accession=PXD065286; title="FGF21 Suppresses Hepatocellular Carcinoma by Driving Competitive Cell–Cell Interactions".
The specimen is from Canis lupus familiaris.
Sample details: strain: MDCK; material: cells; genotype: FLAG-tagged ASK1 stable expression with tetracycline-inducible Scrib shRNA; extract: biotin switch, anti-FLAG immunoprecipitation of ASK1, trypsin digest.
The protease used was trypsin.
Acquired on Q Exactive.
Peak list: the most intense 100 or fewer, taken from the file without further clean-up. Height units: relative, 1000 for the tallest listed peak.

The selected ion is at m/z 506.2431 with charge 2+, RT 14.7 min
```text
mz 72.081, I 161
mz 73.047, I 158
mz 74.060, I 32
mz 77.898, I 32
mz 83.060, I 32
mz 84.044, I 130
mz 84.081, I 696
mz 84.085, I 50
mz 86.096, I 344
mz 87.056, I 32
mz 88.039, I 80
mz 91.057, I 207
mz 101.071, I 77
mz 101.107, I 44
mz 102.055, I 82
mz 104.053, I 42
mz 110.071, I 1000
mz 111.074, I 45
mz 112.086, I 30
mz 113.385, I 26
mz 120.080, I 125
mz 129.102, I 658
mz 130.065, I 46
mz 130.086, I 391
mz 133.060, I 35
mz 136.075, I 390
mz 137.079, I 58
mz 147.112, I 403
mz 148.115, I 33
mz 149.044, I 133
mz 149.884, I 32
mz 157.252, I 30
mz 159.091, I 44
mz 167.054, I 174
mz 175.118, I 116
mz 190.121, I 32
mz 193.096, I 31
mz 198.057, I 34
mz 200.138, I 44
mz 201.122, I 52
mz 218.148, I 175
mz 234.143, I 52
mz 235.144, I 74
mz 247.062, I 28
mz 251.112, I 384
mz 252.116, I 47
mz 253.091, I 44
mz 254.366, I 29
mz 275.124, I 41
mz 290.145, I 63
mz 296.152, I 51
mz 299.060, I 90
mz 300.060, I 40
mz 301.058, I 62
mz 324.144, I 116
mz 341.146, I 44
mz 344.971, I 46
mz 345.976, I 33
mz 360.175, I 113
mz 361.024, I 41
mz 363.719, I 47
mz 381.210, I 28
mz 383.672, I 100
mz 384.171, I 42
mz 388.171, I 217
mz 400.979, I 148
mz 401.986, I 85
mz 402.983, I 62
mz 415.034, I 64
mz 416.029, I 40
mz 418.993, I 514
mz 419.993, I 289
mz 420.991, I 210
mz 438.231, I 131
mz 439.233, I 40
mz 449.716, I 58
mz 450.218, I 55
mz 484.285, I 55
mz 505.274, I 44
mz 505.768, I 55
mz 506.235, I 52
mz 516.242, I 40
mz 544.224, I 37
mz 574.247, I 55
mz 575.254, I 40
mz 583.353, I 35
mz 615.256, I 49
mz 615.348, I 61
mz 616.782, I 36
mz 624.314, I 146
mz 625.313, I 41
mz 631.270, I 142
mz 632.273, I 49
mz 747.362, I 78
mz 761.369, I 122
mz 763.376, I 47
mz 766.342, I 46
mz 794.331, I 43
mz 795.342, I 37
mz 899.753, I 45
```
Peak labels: 147.112 y1, 218.148 y2, 381.210 y3, 438.231 y4, 624.314 y5, 761.369 y6, 449.716 y7 2+, 251.112 b2, 388.171 b3, 574.247 b4, 631.270 b5, 794.331 b6, 129.102 y1-H2O, 130.086 y1-NH3, 200.138 y2-H2O, 201.122 y2-NH3, 360.175 a3, 766.342 a6, 544.224 internal HWGY, 84.081 immonium K-NH3, 101.107 immonium K, 110.071 immonium H, 136.075 immonium Y, 159.091 immonium W, 111.074 immonium H isotope, 137.079 immonium Y isotope, 148.115 y1 isotope, 252.116 b2 isotope, 439.233 y4 isotope, 450.218 y7 2+ isotope, 575.254 b4 isotope, 625.313 y5 isotope, 632.273 b5 isotope
Candidate sequences: {"[Acetyl]-AHHWGYAK": "99%"}
Modified residues: acetylation on the N-terminus | Elemental formula: C48H62N14O11 | Mass error: -0.6 ppm | Explained intensity: 52% | From protein: Carbonic anhydrase (CA2, A0A8I3P092) | Residues: 2-9 | Organism: Canis lupus | Order taken from the database: none